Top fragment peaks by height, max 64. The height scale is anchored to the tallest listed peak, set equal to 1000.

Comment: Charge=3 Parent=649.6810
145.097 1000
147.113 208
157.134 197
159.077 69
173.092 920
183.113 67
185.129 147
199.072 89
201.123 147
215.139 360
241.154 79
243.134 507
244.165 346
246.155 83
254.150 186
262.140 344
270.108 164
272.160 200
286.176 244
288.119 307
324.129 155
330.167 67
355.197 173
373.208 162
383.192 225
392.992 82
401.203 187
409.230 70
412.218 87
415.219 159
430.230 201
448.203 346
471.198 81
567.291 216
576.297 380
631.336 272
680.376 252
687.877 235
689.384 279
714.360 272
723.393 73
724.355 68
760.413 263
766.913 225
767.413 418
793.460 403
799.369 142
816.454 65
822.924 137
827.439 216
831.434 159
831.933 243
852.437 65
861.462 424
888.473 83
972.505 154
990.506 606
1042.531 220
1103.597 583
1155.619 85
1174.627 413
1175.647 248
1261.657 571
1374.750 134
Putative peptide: TAIESALSALETALKGEDK, probability 0.99
Mods: none; Calculated monoisotopic mass: 1946.0208 Da; Precursor mass error: +0.2 ppm; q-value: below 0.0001; Neutral mass: 1946.021 Da; Order taken from the database: T1-A2, G16-E17
Fragment annotation:
m/z 147.113: y1 +K
m/z 262.140: y2 +D
m/z 448.203: y4 +GE
m/z 576.297: y5 +K
m/z 689.384: y6 +L
m/z 760.413: y7 +A
m/z 861.462: y8 +T
m/z 990.506: y9 +E
m/z 1103.597: y10 +L
m/z 1174.627: y11 +A
m/z 1261.657: y12 +S
m/z 631.336: y12^2
m/z 1374.750: y13 +L
m/z 687.877: y13^2
m/z 723.393: y14^2 +A
m/z 766.913: y15^2 +S
m/z 831.434: y16^2 +E
m/z 173.092: b2 +TA
m/z 286.176: b3 +I
m/z 415.219: b4 +E
m/z 972.505: y9-H2O
m/z 822.924: y16-NH3^2
m/z 145.097: a2
m/z 157.134: AI-CO internal
m/z 159.077: SA internal
m/z 183.113: LS-H2O internal
m/z 185.129: AI internal
m/z 201.123: LS internal
m/z 215.139: IE-CO internal
m/z 243.134: IE internal
m/z 254.150: SAL-H2O internal
m/z 270.108: ESA-H2O internal
m/z 272.160: SAL internal
m/z 288.119: ESA internal
m/z 330.167: IES internal
m/z 401.203: AIES internal
m/z 831.933: y16^2 iso1

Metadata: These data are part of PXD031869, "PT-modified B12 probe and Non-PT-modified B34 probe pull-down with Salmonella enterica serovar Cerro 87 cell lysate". Sample origin: Salmonella enterica subsp. enterica serovar Cerro. The sample: strain: Cerro 87; material: cell lysate pull-down; medium: LB; treatment: PT-modified DNA probe B12 pull-down. Proteolytic enzyme: trypsin. Source instrument: Q Exactive.